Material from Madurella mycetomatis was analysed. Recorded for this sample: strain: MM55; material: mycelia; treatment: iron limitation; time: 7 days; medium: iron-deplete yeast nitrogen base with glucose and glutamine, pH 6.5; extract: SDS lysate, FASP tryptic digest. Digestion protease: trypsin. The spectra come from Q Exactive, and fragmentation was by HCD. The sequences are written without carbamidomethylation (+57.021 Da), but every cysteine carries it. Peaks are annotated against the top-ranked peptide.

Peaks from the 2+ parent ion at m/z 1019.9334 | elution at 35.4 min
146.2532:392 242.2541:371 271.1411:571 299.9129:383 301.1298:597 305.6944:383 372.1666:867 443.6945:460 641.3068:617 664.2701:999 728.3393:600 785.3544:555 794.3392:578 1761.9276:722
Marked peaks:
y3-H2O: 271.1411
b3: 372.1666
b5: 664.2701
ID: YAHYELNQESDGDDIQAA (prob. 0.60); or none of these (prob. 0.40)
Observed mass: 2037.852 Da